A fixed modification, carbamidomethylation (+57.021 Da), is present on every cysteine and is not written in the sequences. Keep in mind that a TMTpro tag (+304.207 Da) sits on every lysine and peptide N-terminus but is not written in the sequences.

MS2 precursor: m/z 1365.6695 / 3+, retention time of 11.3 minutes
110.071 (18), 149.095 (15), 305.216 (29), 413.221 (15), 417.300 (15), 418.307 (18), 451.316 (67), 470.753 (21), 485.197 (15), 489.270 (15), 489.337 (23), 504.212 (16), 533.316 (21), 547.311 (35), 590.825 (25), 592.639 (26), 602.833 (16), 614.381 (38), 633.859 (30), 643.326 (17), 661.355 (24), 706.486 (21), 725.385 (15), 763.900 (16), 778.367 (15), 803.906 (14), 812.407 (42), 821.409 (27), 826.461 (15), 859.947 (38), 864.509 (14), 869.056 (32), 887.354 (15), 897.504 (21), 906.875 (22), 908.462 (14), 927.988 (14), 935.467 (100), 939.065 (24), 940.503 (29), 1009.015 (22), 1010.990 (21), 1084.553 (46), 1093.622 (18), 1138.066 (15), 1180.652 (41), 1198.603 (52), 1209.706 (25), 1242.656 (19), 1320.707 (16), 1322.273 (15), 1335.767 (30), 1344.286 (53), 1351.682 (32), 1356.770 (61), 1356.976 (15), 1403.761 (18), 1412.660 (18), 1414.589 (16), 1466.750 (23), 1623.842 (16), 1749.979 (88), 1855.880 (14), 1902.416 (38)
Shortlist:
1. LAYSSAM[Oxidation]LSSAESSLDFSQSSSLLNGGSGPGGDYK (90%)
Elemental formula: C163[13C]14H278N40[15N]4O64S
Matched intensity: 25%
Organism: Homo sapiens
Measured neutral mass: 4093.987 Da
Annotation: y1 at 451.316 | y2 at 614.381 | y6 at 940.503 | y6++ at 470.753 | y8 at 1084.553 | y10 at 1198.603 | b1 at 418.307 | b2 at 489.337 | b5 at 826.461 | b6 at 897.504 | y5-H2O++ at 413.221 | b8-CH4SO at 1093.622 | b9-CH4SO at 1180.652 | intact tag at 305.216

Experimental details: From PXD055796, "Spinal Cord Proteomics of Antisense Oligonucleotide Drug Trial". Sample: Homo sapiens. Digestion was done with trypsin. Fragmentation was carried out by HCD, with Orbitrap Astral as the instrument.